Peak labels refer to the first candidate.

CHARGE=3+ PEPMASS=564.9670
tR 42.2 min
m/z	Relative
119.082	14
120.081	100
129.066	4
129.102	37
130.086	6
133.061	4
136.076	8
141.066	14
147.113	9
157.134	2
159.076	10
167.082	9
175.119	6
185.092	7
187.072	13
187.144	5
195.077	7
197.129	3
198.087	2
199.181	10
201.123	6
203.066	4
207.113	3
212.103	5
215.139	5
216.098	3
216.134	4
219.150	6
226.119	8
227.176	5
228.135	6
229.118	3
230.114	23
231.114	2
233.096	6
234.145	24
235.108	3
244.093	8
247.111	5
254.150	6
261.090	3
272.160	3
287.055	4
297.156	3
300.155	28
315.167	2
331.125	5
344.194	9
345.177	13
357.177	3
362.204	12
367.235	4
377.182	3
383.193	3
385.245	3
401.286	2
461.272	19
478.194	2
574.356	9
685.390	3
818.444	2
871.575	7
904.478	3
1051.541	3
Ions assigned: 120.081 -> imm. F, 129.102 -> y1-H2O, 130.086 -> y1-NH3, 147.113 -> y1, 159.076 -> a2, 187.072 -> b2, 187.144 -> internal IT-CO, 197.129 -> internal IT-H2O, 198.087 -> internal QS-H2O, 199.181 -> internal LI-CO, 201.123 -> internal DL-CO, 203.066 -> internal SD, 207.113 -> internal FS-CO, 212.103 -> internal TQ-H2O, 215.139 -> internal IT, 216.098 -> internal QS, 216.134 -> y2-H2O, 227.176 -> internal LI, 228.135 -> internal VQ, 229.118 -> internal DL, 230.114 -> internal TQ, 234.145 -> y2, 235.108 -> internal FS, 244.093 -> internal DQ, 272.160 -> a3, 297.156 -> internal VQS-H2O, 300.155 -> b3, 315.167 -> internal VQS, 331.125 -> internal SDQ, 344.194 -> y3-H2O, 345.177 -> y3-NH3, 357.177 -> internal DQI, 362.204 -> y3, 377.182 -> internal TQF, 461.272 -> y4, 478.194 -> internal QFSD, 574.356 -> y5, 685.390 -> y6-NH3, 904.478 -> y8, 1051.541 -> y9
Sequence: ADLITQFSDQIVQSK (0.99)
PTMs: none
Molecular formula: C74H121N19O26
Mass error: +3.6 ppm
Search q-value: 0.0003
Measured neutral mass: 1691.879 Da

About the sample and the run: The sample comes from Vibrio anguillarum. The study examines how the fish pathogen Vibrio anguillarum adapts its proteome to conditions mimicking vibriosis: growth phase, oxidative stress, iron limitation and exposure to salmon serum (complement). Cell pellets and secretomes were profiled by label-free proteomics. Digestion enzyme: trypsin. The spectra come from Q Exactive, and fragmentation was by HCD.